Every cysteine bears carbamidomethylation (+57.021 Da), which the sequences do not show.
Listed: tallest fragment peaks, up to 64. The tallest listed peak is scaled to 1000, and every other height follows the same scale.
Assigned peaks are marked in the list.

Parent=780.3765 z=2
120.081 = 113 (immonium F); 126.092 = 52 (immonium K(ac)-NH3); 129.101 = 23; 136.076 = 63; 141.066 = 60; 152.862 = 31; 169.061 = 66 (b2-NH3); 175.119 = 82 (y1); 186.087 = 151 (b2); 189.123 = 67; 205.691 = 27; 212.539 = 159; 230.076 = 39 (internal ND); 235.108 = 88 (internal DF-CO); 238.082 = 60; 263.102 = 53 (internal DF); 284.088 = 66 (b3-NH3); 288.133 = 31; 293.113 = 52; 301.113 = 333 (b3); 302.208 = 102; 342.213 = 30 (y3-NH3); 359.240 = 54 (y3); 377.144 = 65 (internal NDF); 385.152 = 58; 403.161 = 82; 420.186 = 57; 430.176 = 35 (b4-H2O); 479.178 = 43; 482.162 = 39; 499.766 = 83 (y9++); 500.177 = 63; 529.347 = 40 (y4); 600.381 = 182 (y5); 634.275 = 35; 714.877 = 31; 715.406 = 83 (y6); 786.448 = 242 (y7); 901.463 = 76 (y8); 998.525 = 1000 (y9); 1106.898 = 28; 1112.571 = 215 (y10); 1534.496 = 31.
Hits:
1. ANDFNPDADAK(+42.01)ALR, almost certain
Mods: acetylation on K11; Calculated monoisotopic mass: 1558.7376 Da; Precursor error: +0.6 ppm; Matched intensity: 73%; Cleavages seen: 11 of 13; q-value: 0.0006; Protein match: Annexin A6 (ANXA6, P08133); Organism: Homo sapiens; Neutral mass: 1558.738 Da; Cleavage: one end was not made by the enzyme; Order not shown by the fragments: A1-N2, A12-L13

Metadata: Sample from Homo sapiens. The sample: strain: SGBS; material: differentiating adipocytes (cells); treatment: adipogenic differentiation; extract: acetyl-lysine immunoaffinity enriched peptides. The enzyme used for digestion was trypsin. The data come from Q Exactive HF.